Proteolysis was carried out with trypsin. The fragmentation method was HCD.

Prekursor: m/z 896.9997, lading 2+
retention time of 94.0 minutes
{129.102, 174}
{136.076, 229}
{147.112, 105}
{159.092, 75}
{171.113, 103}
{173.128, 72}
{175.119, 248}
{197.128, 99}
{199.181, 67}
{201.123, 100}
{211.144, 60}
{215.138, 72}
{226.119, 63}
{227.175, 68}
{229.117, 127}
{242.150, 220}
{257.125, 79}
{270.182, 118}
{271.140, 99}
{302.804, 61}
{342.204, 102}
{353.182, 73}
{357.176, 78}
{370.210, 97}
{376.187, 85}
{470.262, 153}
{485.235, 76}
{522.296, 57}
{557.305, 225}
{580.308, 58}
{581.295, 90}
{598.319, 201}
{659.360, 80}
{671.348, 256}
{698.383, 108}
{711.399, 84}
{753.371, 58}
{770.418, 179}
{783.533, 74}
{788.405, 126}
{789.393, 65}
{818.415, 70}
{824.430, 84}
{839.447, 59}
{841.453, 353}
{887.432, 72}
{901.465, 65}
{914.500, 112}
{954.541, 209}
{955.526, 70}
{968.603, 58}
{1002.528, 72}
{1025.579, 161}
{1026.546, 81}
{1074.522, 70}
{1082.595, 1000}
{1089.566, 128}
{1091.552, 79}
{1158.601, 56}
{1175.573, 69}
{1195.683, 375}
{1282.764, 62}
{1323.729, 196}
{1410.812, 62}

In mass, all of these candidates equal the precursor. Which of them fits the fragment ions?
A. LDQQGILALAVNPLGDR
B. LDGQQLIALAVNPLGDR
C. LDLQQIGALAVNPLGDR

C fits best.

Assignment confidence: high
Matched peaks: 171.113 internal IG | 175.119 y(1)+ | 201.123 a(2)+ | 211.144 internal PL | 229.117 b(2)+ | 242.150 internal LQ | 257.125 internal QQ | 342.204 b(3)+ | 357.176 internal DLQ | 370.210 internal LQQ | 470.262 b(4)+ | 485.235 internal DLQQ | 557.305 y(5)+ | 580.308 b(5)-H2O+ | 581.295 b(5)-NH3+ | 598.319 b(5)+ | 671.348 y(6)+ | 711.399 b(6)+ | 770.418 y(7)+ | 824.430 y(8)-NH3+ | 841.453 y(8)+ | 954.541 y(9)+ | 1025.579 y(10)+ | 1082.595 y(11)+ | 1195.683 y(12)+ | 1323.729 y(13)+